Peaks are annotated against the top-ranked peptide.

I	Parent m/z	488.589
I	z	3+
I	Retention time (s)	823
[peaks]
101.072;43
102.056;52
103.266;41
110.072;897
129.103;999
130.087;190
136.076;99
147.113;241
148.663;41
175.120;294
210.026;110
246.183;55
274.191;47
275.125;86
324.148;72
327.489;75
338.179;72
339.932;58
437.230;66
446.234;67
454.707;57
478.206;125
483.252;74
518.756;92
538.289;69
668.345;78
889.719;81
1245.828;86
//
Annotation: y(1) +K 147.113; y(2) +V 246.183; y(4) +YE 538.289; y(5)++ +H 338.179; y(8)++ +HSH 518.756; y(10)++ +LW 668.345; y(1)-H2O 129.103; y(1)-NH3 130.087; int. HH 275.125; int. WH 324.148; int. LWH 437.230; imm E 102.056; imm H 110.072; imm Y 136.076
Proposed sequence: KLWHSHHYEVK
Reliability: high
Mods: none; Molecular formula: C69H98N20O16; Matched intensity: 72%; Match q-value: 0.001; Protein: DUF1264 domain protein (ACA1_275590, L8GQW4); Location: 94-104; Taxon: Acanthamoeba castellanii

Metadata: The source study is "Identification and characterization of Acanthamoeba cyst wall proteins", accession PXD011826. The sample comes from Acanthamoeba castellanii str. Neff. Conditions of this sample: strain: Neff; material: purified mature cyst walls. Digest: trypsin.